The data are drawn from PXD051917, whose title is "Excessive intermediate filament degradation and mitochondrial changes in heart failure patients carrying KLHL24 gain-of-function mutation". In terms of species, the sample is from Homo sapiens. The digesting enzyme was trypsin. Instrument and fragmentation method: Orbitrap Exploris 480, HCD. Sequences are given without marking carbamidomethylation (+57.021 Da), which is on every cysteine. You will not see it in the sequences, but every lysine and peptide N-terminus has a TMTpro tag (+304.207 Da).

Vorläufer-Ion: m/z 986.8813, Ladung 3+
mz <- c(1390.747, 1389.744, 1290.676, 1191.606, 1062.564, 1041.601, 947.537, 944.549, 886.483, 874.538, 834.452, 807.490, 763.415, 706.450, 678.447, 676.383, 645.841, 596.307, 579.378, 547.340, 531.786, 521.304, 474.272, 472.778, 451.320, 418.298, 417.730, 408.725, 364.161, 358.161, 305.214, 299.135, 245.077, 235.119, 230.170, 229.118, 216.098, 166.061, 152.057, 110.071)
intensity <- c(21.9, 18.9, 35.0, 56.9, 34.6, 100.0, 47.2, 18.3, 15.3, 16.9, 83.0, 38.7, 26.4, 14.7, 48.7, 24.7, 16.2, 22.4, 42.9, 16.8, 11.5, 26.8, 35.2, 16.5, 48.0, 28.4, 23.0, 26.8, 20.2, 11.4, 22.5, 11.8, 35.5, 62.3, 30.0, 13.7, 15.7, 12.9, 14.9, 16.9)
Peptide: IEESAIDEVVVTNTIPHEVQK (almost certain)
Elemental formula: C118[13C]14H218N28[15N]4O43; Monoisotopic mass: 2957.6207 Da; Mass error: +0.5 ppm; Explained intensity: 79%; Backbone bonds with an ion: 16 of 20; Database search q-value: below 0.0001; Species: Homo sapiens; Neutral mass: 2957.622 Da
Labelled peaks: 451.32 -> y1, 579.38 -> y2, 678.45 -> y3, 807.49 -> y4, 944.55 -> y5, 472.78 -> y5²⁺, 1041.60 -> y6, 521.30 -> y6²⁺, 418.30 -> b1, 547.34 -> b2, 676.38 -> b3, 763.42 -> b4, 834.45 -> b5, 947.54 -> b6, 1062.56 -> b7, 1191.61 -> b8, 1290.68 -> b9, 1389.74 -> b10, 216.10 -> internal-TN, 229.12 -> internal-ID, 235.12 -> internal-PH, 245.08 -> internal-DE, 358.16 -> internal-IDE, 364.16 -> internal-PHE, 110.07 -> immonium H, 305.21 -> whole tag, 1390.75 -> b10 isotope